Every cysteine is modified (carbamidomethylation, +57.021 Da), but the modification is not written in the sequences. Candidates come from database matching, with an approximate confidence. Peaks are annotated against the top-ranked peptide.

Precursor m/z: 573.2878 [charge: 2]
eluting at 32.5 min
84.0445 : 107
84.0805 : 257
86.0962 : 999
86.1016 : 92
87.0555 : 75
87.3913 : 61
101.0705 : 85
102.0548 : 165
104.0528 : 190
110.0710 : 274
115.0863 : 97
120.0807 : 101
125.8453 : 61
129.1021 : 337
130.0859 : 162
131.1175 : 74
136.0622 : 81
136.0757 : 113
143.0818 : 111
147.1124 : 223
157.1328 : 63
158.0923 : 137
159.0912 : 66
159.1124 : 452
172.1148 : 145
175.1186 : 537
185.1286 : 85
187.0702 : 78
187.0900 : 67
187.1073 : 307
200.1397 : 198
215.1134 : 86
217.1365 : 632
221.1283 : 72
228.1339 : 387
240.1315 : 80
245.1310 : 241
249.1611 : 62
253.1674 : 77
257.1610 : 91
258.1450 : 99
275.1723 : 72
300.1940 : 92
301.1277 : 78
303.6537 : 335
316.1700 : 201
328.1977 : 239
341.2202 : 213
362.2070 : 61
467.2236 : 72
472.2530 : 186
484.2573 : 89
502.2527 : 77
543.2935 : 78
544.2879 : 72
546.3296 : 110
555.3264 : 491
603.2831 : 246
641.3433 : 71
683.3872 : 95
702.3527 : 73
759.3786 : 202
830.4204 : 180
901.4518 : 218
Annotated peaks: 84.0445 (imm(E-H2O)), 86.0962 (imm(L/I)), 101.0705 (imm(Q)), 102.0548 (imm(E)), 104.0528 (imm(M)), 158.0923 (y1-NH3), 175.1186 (y1), 217.1365 (a2), 228.1339 (internal AGV), 245.1310 (b2), 316.1700 (b3), 543.2935 (b6), 603.2831 (y6), 702.3527 (y7), 759.3786 (y8), 830.4204 (y9), 901.4518 (y10)
Sequence: MLAAGVGGQGER (secure, 99%)
Calculated mass: 1144.5659 Da; Error: -4.2 ppm; Explained intensity: 42%; Bond coverage: 6 of 11; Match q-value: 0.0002; Species: Homo sapiens; Precursor neutral mass: 1144.561 Da

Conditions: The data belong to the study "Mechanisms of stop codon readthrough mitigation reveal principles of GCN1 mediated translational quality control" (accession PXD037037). The study's record names Caenorhabditis elegans and Homo sapiens. The enzyme used for digestion was trypsin. The instrument in this experiment was Q Exactive HF; ions were fragmented by HCD.